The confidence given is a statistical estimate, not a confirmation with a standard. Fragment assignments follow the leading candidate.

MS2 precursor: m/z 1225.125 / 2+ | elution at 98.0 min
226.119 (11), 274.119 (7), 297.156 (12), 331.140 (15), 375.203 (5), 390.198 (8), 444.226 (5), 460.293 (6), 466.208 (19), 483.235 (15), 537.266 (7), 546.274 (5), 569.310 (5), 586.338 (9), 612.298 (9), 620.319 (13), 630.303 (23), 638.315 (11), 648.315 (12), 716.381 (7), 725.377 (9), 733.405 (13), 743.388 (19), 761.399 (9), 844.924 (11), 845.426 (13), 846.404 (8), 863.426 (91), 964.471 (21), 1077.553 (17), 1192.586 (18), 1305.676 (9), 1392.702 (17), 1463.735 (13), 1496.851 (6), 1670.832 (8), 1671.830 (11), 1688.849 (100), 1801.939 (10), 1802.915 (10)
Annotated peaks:
390.198 y3
537.266 y4
638.315 y5
863.426 y7
964.471 y8
1077.553 y9
1192.586 y10
1305.676 y11
1392.702 y12
1463.735 y13
1688.849 y15
844.924 y15++
1801.939 y16
274.119 b2
331.140 b3
444.226 b4
648.315 b6
761.399 b7
846.404 y7-NH3
1670.832 y15-H2O
1671.830 y15-NH3
483.235 b5-H2O
630.303 b6-H2O
743.388 b7-H2O
620.319 a6
733.405 a7
226.119 int. PQ
297.156 int. PQA
375.203 int. GLGF
612.298 int. PQASID
845.426 y15++ isotope
Call: SWGLGFLPQASIDLTPQTFNEK (99%)
PTMs: none
Elemental formula: C113H169N27O34
Calculated mass: 2448.2325 Da
Matched intensity: 87%

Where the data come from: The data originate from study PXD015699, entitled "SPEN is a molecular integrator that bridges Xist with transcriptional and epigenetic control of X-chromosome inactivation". Derived from Mus musculus. Experimental condition: material: nuclear extract; extract: GFP-trap immunoprecipitate. Protein cleavage by trypsin. Fragment spectra were generated by HCD and measured on Q Exactive HF-X.